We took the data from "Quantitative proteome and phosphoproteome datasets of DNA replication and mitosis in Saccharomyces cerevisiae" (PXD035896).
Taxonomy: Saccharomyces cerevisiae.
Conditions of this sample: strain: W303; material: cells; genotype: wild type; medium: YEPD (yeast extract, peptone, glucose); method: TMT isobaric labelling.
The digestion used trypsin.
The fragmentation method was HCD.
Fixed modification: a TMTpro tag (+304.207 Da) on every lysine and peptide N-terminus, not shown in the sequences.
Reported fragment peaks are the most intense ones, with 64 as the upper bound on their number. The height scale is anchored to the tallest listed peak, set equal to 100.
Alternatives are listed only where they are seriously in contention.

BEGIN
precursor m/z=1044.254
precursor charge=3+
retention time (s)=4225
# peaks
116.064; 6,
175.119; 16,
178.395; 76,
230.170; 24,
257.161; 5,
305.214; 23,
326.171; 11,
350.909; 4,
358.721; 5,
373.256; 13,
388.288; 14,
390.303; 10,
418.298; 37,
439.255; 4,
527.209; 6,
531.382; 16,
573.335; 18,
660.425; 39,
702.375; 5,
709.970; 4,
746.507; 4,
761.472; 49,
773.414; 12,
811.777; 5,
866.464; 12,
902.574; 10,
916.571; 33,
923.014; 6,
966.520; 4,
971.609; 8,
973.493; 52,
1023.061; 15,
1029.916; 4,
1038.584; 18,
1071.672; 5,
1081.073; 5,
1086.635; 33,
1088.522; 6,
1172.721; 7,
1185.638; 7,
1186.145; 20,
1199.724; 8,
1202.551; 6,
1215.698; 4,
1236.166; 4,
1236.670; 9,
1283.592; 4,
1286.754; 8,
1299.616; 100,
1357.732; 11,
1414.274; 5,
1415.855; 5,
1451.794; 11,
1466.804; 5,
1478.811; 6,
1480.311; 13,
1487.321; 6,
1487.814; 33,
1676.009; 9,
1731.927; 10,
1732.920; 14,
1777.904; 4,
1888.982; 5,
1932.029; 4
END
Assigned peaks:
| m/z | ion |
|---|---|
| 175.119 | y1 +R |
| 373.256 | y3 +VV |
| 573.335 | y5 +AE |
| 702.375 | y6 +E |
| 773.414 | y7 +A |
| 973.493 | y9 +AE |
| 1088.522 | y10 +D |
| 1299.616 | y12 +PN |
| 1731.927 | y13 +K |
| 866.464 | y13 2+ |
| 1932.029 | y15 +SL |
| 966.520 | y15 2+ |
| 1023.061 | y16 2+ +L |
| 1185.638 | y19 2+ +PID |
| 1236.166 | y20 2+ +T |
| 418.298 | b1 +L |
| 531.382 | b2 +L |
| 660.425 | b3 +E |
| 761.472 | b4 +T |
| 971.609 | b6 +PI |
| 1086.635 | b7 +D |
| 1199.724 | b8 +L |
| 1286.754 | b9 +S |
| 916.571 | b11 2+ +LK |
| 1478.811 | b22 2+ |
| 257.161 | y2-NH3 |
| 390.303 | a1 |
| 1038.584 | prec-NH3 3+ |
| 326.171 | int PID |
| 439.255 | int PIDL |
| 527.209 | int PNDAE |
| 746.507 | int LSLK |
| 305.214 | tag ion |
| 1236.670 | y20 2+ iso1 |
| 1732.920 | y13 iso1 |
Peptide call: LLETPIDLSLKPNDAEAEAEVVR (confidence 0.99)
Calculated mass: 3129.7418 Da
Bonds covered: 17 of 22
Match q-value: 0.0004
Species: Saccharomyces cerevisiae
Precursor neutral mass: 3129.740 Da
Order taken from the database: P5-I6, P12-N13, A15-E16, A19-E20